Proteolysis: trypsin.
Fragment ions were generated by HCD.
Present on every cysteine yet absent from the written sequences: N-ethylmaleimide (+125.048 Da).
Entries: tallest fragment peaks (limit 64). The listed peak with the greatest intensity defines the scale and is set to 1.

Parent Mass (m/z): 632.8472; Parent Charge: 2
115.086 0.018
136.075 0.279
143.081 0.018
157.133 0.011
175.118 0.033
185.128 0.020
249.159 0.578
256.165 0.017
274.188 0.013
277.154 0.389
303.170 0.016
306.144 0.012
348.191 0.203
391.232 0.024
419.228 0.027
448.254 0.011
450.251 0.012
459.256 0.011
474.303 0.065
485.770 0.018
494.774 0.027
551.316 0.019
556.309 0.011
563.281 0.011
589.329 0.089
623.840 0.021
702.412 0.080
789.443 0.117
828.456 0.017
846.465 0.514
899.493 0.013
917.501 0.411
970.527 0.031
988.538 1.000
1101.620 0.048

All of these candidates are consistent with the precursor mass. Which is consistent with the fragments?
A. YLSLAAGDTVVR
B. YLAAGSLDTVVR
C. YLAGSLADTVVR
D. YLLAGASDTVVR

Candidate B: YLAAGSLDTVVR.

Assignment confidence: confident, 99%
Identified fragments: 115.086 internal AA-CO, 136.075 Imm-Y, 143.081 internal AA, 157.133 internal LA-CO, 175.118 y1, 185.128 internal LA, 249.159 a2, 256.165 internal LAA, 274.188 y2, 277.154 b2, 348.191 b3, 391.232 a4, 419.228 b4, 450.251 y9-H2O^2, 459.256 y9^2, 474.303 y4, 485.770 y10-H2O^2, 494.774 y10^2, 551.316 y11^2, 563.281 b6, 589.329 y5, 623.840 p-H2O^2, 702.412 y6, 789.443 y7, 828.456 y8-H2O, 846.465 y8, 899.493 y9-H2O, 917.501 y9, 970.527 y10-H2O, 988.538 y10, 1101.620 y11